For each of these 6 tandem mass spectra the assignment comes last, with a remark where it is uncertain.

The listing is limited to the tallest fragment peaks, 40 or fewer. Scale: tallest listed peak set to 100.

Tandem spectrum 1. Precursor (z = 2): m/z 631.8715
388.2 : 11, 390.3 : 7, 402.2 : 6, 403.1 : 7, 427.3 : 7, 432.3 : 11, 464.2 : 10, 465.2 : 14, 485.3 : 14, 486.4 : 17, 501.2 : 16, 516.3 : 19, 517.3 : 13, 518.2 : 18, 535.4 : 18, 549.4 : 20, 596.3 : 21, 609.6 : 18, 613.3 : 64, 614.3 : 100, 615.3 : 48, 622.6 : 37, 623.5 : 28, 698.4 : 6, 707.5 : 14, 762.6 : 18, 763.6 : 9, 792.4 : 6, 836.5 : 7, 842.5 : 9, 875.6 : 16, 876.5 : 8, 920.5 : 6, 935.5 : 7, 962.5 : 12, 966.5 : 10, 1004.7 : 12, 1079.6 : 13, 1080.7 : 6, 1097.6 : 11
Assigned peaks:
y4 486.4
y6 762.6
y7 875.6
y8 1004.7
b3 388.2
b4 501.2
b5 614.3
b5-H2O 596.3
precursor-H2O++ 622.6
b5 iso1 615.3
y6 iso1 763.6
y7 iso1 876.5
Candidates, best first:
#1 [+57.0215]-SNEILYLILK | fair, 70%

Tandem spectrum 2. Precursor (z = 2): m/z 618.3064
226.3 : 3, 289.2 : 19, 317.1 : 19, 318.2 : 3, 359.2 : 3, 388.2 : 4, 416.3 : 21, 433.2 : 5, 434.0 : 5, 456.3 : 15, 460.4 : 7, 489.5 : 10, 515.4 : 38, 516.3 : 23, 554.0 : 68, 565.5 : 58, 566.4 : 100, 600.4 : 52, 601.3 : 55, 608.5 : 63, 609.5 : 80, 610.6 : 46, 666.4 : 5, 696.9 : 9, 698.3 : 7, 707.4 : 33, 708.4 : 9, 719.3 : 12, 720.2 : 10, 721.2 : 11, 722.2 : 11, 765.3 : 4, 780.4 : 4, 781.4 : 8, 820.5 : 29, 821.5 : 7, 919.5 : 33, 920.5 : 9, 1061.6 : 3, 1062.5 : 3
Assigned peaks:
y4 456.3
y6 707.4
y7 820.5
y8 919.5
y8++ 460.4
b2 317.1
b3 416.3
b5 666.4
b6 780.4
b9 1061.6
a2 289.2
a3 388.2
precursor-H2O++ 609.5
y6 iso1 708.4
y7 iso1 821.5
y8 iso1 920.5
Candidates, best first:
#1 [+57.0215]-C[+57.0215]VVIHNGSHR | tentative, 55%

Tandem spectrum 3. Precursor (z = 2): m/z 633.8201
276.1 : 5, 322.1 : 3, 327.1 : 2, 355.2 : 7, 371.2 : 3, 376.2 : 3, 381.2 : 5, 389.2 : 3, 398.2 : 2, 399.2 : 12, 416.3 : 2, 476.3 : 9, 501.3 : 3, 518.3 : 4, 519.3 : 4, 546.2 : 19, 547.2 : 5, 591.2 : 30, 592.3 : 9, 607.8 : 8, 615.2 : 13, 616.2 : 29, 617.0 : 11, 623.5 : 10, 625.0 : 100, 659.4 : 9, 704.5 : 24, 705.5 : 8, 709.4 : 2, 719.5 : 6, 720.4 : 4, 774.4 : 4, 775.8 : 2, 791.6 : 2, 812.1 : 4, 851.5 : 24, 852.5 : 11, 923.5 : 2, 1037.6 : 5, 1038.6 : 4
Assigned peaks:
y2 276.1
y3 389.2
y4 476.3
y5 591.2
y6 704.5
y7 851.5
y9 1037.6
b4 416.3
b7 791.6
y3-H2O 371.2
b3-H2O 327.1
b4-H2O 398.2
b4-NH3 399.2
b5-NH3 546.2
b6-NH3 659.4
b7-NH3 774.4
precursor-H2O++ 625.0
b5-NH3 iso1 547.2
y5 iso1 592.3
y6 iso1 705.5
y7 iso1 852.5
y9 iso1 1038.6
Candidates, best first:
#1 QTN[+0.9840]AFLDSLTR | fair, 70%

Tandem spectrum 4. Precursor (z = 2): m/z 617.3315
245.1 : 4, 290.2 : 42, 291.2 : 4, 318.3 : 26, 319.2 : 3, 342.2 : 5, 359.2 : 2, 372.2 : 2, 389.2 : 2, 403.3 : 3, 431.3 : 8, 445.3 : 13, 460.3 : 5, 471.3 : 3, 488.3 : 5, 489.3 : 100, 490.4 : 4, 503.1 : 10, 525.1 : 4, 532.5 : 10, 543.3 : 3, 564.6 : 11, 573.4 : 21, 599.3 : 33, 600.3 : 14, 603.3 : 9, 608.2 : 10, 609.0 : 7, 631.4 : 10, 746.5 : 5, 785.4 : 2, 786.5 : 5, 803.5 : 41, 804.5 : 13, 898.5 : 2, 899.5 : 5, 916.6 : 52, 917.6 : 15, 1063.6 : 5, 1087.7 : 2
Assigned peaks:
y3 389.2
y5 631.4
y6 746.5
y7 803.5
y8 916.6
y9 1063.6
y9++ 532.5
b2 318.3
b3 431.3
b4 488.3
b5 603.3
b9 1087.7
y7-H2O 785.4
y7-NH3 786.5
y8-H2O 898.5
y8-NH3 899.5
b4-NH3 471.3
a2 290.2
a3 403.3
a4 460.3
precursor-H2O++ 608.2
y7 iso1 804.5
y8 iso1 917.6
Candidates, best first:
#1 [+57.0215]-LFIGDQNNKK | fair, 80%

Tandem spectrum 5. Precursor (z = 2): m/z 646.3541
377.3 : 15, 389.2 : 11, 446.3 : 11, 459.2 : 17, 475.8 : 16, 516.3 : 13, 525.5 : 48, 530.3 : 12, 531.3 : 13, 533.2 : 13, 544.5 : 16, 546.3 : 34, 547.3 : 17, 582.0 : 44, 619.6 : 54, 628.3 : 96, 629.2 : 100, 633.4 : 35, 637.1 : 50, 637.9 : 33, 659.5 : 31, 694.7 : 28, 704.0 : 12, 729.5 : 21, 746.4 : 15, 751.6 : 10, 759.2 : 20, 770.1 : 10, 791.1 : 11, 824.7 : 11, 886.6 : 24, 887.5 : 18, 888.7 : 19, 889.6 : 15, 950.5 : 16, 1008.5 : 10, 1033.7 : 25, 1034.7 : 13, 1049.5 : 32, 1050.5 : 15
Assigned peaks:
y4 459.2
y5 546.3
y6 659.5
y8 886.6
y9 1033.7
b5 633.4
b6 746.4
b3-NH3 389.2
b6-NH3 729.5
precursor-H2O++ 637.1
y5 iso1 547.3
y9 iso1 1034.7
Candidates, best first:
#1 [+57.0215]-NSFNILSAIQK | tentative, 55%

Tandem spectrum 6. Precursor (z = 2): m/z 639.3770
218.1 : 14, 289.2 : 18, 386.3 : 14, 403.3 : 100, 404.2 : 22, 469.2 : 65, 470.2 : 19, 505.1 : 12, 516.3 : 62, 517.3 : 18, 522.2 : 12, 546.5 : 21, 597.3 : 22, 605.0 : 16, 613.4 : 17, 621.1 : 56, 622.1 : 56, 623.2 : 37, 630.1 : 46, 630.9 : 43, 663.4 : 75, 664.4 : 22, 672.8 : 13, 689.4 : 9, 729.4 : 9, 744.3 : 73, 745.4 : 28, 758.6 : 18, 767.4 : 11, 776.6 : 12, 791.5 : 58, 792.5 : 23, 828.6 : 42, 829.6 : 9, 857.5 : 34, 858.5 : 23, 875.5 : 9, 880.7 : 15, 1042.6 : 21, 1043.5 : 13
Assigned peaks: none
Candidates, best first: unknown

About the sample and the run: The sample was prepared from Saccharomyces cerevisiae. Peptides were produced with trypsin as the protease. Instrument | Orbitrap Fusion. Low-resolution MS/MS; allow 0.5 m/z on fragment masses.